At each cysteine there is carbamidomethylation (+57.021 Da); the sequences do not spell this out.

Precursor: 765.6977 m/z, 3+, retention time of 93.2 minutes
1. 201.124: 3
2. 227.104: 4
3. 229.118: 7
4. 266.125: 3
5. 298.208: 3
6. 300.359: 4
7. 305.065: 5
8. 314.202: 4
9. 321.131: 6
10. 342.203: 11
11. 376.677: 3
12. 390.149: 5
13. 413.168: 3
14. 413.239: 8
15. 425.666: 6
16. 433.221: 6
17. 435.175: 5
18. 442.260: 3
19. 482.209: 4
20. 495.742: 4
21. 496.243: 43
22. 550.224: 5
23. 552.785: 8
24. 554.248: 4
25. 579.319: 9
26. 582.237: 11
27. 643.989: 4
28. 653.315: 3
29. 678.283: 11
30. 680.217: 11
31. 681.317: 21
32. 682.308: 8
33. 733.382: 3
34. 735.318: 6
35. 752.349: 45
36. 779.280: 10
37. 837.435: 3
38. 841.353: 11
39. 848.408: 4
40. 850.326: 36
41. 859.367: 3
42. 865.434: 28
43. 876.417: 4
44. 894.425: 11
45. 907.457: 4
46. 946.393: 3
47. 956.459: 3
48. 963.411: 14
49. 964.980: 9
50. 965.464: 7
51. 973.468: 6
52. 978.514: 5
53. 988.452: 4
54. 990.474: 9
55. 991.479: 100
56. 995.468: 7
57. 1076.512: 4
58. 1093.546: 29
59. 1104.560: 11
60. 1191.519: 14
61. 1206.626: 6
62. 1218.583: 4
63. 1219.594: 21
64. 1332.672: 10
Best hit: S[+79.9663]HNNFVAILDLPEGEHQYK[+4.0251] 0.99
Modifications: phosphorylation on S1 and a SILAC label on K19; Chemical formula: C99H144[2H]4N27O34P; Error: +1.8 ppm; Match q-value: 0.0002; Observed mass: 2294.071 Da; Order not fixed by the main ion series: S1-H2, N3-F5, E13-E15, Y18-K19
Fragment matches: y_8 (991.479), b_7-H3PO4 (752.349), y_8²⁺ (496.243), b_7 (850.326), b_10-H3PO4 (1093.546), b_8-H3PO4 (865.434), b_6-H3PO4 (681.317), y_10 (1219.594), b_8 (963.411), b_10 (1191.519), y_9 (1104.560), internal ILD (342.203), internal PEGEHQ (678.283), b_5 (680.217), b_5-H3PO4 (582.237), y_7 (894.425), y_11 (1332.672), y_4 (579.319), y_9²⁺ (552.785), internal AILD (413.239), internal LD (229.118), b_11-H3PO4 (1206.626), b_7²⁺ (425.666), b_3-H3PO4 (321.131), y_8-H2O (973.468), b_8-H3PO4²⁺ (433.221), internal PEGEH (550.224), b_4-H3PO4 (435.175), b_9-H3PO4 (978.514), b_6²⁺ (390.149), b_2 (305.065), y_7-H2O (876.417), internal PE (227.104), b_8²⁺ (482.209), y_2 (314.202), internal HQ (266.125), internal LD-CO (201.124), y_3 (442.260), b_7-H3PO4²⁺ (376.677), internal PEGE (413.168)

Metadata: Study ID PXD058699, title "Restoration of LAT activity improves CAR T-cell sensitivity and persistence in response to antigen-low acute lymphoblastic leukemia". Source species: Homo sapiens. Experimental condition: strain: Jurkat (CD22BBz CAR clone) co-incubated with NALM6; material: cells; time: 15 min co-incubation; extract: phosphopeptides (TiO2 and Fe-NTA enrichment); fraction: high pH fraction 6. The enzyme used for digestion was trypsin. Instrument used: Q Exactive HF-X. Fragmentation used: HCD.